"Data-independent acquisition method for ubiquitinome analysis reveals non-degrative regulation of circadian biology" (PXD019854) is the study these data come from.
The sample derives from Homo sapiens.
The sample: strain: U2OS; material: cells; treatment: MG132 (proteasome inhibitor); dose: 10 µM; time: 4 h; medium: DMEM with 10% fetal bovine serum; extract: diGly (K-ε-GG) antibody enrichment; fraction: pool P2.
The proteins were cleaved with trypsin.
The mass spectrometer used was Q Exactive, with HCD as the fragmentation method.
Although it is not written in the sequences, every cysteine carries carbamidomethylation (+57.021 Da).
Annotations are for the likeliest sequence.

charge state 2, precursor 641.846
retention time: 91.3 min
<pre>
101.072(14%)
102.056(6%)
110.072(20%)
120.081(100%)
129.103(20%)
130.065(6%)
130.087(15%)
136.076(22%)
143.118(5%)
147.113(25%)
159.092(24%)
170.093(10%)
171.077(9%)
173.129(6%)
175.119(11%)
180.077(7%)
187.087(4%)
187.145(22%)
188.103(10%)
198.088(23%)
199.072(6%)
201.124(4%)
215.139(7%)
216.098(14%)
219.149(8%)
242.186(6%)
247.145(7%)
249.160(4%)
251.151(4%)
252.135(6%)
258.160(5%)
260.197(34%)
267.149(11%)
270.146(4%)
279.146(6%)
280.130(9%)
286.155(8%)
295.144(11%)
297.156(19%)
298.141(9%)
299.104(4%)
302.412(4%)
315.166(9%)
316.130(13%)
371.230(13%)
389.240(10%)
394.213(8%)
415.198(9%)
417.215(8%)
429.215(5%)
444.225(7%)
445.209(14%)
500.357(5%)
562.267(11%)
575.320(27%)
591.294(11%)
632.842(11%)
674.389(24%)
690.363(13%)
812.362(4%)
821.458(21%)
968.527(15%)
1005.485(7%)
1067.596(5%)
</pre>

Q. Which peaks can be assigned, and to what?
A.
y1 +K	147.113
y2 +L	260.197
y3 +E	389.240
y4 +W	575.320
y5 +V	674.389
y6 +F	821.458
y7 +F	968.527
y8 +V	1067.596
b2 +QS	216.098
b3 +V	315.166
y1-H2O	129.103
y1-NH3	130.087
y2-H2O	242.186
y3-H2O	371.230
b2-H2O	198.088
b2-NH3	199.072
b3-H2O	297.156
b3-NH3	298.141
b4-H2O	444.225
b4-NH3	445.209
b5-H2O	591.294
b6-H2O	690.363
b8-H2O	1005.485
a1	101.072
a2	188.103
precursor-H2O++	632.842
internal VF-CO	219.149
internal VF	247.145
internal VW-CO	258.160
internal FF-CO	267.149
internal VW	286.155
internal FF	295.144
internal WE	316.130
internal VFF	394.213
internal VWE	415.198
internal WEL	429.215
internal FVWE	562.267
Imm-E	102.056
Imm-F	120.081
Imm-W	159.092

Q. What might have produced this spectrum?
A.
  QSVFFVWELK: secure, 99%